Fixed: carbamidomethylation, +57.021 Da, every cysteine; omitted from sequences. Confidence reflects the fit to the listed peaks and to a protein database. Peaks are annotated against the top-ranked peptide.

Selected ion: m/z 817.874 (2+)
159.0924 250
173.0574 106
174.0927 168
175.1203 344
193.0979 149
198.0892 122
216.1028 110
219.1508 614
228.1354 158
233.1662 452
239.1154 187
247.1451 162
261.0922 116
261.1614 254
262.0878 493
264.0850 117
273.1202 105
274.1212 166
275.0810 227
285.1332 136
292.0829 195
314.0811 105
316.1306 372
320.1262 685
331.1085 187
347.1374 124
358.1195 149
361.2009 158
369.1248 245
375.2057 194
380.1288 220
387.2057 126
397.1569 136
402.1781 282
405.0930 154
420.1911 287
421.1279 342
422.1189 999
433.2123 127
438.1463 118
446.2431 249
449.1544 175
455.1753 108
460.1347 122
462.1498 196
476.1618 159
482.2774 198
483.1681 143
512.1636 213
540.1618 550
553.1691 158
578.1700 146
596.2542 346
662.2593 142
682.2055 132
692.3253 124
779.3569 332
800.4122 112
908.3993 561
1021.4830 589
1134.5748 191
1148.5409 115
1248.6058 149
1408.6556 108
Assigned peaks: 175.1203 y1 +R; 361.2009 y2 +W; 692.3253 y5 +AME; 779.3569 y6 +S; 908.3993 y7 +E; 1021.4830 y8 +L; 1134.5748 y9 +L; 1248.6058 y10 +N; 1408.6556 y11 +C; 369.1248 b3-18; 483.1681 b4-18; 596.2542 b5-18; 159.0924 Imm-W
Possible identities: {"EPCNLLESAMEWR": "99%"}
Formula: C69H107N19O23S2
Calculated monoisotopic mass: 1633.7229 Da
Explained intensity: 24%
Observed mass: 1633.733 Da
Order not fixed by the main ion series: E1-P2, A9-E11

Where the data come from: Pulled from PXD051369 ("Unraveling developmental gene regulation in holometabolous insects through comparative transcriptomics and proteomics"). Sample from Bombyx mori. Recorded for this sample: material: whole animal; time: egg, freshly laid (white); stage: egg. Protein digestion was performed with trypsin. Spectra were acquired by HCD fragmentation; the instrument was Orbitrap Exploris 480.